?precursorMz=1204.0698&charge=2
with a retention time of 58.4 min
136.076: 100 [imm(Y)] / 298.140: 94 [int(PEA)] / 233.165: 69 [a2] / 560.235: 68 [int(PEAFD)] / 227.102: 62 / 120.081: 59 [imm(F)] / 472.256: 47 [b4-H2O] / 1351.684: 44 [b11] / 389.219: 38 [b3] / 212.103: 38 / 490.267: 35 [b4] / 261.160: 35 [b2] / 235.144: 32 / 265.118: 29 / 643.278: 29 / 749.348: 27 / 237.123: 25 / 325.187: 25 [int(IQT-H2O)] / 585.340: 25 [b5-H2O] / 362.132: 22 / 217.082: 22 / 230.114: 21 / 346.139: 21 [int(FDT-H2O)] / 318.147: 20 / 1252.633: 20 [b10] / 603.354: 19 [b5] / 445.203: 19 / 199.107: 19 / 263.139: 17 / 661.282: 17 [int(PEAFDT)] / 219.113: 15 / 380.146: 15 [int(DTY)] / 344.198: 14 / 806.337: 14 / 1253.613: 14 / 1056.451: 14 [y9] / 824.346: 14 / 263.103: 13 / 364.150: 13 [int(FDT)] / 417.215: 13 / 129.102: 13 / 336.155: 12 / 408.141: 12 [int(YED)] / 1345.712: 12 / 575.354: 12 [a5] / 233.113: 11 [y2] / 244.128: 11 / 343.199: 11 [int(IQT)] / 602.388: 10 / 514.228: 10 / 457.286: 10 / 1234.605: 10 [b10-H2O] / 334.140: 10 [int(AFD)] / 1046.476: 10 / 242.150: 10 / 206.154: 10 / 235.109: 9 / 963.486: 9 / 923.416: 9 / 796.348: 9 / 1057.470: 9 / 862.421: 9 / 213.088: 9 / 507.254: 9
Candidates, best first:
  FIQTLYEDKNVPEAFDTYVD [90%]
Modifications: none
Formula: C111H159N23O37
Precursor mass error: -0.7 ppm
Matched intensity: 55%
Bond coverage: 7 of 19
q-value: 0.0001
Cleavage: one end was not made by the enzyme
Order not shown by the fragments: F1-I2, Y6-N10, P12-Y18, V19-D20

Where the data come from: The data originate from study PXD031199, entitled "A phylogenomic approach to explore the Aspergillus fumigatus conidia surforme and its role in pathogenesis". Recorded for this sample: material: conidial surface peptides (trypsin shaving); medium: potato dextrose agar. The protein sample was treated with trypsin for digestion. Spectra from Q Exactive HF.